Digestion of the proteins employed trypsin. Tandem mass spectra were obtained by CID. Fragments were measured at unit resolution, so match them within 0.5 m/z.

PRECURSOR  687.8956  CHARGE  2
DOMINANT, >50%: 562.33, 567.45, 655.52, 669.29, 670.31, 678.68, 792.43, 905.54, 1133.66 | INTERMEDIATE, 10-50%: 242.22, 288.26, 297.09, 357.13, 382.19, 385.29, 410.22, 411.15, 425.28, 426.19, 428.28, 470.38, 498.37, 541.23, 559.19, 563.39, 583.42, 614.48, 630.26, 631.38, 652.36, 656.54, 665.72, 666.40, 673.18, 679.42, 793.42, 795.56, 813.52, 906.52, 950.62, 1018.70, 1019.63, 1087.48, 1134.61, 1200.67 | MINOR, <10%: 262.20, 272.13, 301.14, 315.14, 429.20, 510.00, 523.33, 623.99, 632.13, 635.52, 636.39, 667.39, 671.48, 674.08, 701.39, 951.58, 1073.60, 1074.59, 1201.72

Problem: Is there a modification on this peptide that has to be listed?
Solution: No, none.

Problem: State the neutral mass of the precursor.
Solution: 1373.777 Da, which is the difference m/z − 1.00728 multiplied by 2.

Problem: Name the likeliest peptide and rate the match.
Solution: IKDILTEHHIR (0.99)

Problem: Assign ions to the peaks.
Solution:
ion	m/z
b2	242.22
y2	288.26
b3	357.13
y3	425.28
b4	470.38
y8^2	510.00
y4	562.33
y4 iso1	563.39
y9^2	567.45
b5	583.42
y10^2	631.38
b6-H2O	666.40
p-H2O^2	678.68
y6	792.43
y6 iso1	793.42
b7-H2O	795.56
b7	813.52
y7	905.54
y7 iso1	906.52
b8	950.62
b8 iso1	951.58
y8	1018.70
y8 iso1	1019.63
b9	1087.48
y9	1133.66
y9 iso1	1134.61
b10	1200.67
b10 iso1	1201.72

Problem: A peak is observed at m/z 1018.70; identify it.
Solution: At m/z 1018.70: y8, corresponding to the last 8 residues (ILTEHHIR), charge 1+.

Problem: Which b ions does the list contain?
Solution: b2, b3, b4, b5, b7, b8, b9 and b10.

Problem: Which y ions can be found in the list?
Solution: y2, y3, y4, y6, y7, y8, y9 and y10.

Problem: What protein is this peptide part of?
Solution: Peptidase M20/M25/M40 family protein (NWMN_2230, A0A0H3KA43), residues 31 to 41.